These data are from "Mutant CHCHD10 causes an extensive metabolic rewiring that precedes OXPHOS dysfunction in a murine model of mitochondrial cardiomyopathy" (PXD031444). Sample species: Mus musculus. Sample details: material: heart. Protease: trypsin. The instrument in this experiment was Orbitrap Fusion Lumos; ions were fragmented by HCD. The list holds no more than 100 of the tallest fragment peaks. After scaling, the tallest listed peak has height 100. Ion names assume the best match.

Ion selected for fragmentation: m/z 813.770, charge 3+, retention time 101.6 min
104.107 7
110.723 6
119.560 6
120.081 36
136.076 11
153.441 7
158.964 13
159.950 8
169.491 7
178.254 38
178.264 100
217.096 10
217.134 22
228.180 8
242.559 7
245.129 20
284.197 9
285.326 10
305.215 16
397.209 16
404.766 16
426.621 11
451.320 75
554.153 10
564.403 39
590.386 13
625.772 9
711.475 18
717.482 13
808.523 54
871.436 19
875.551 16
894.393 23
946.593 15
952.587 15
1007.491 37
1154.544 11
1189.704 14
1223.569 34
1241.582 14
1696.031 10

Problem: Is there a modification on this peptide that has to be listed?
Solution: Yes, it bears a TMTpro tag on K20.

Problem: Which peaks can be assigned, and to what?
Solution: 120.081 F immonium, 217.134 internal-PF-CO, 245.129 internal-PF, 284.197 b3+, 305.215 intact tag, 404.766 y4++, 451.320 y1+, 564.403 y2+, 711.475 y3+, 808.523 y4+, 894.393 b9+, 952.587 y6+, 1007.491 b10+, 1154.544 b11+, 1223.569 b12-H2O+, 1241.582 b12+

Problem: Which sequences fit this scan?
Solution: AVIGDHGDEIFSVFGSPFLK[TMTpro]
Estimated confidence: 99%
Alternatives: none

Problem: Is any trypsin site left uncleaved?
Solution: No missed sites.

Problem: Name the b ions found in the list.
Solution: b3, b9, b10, b11 and b12.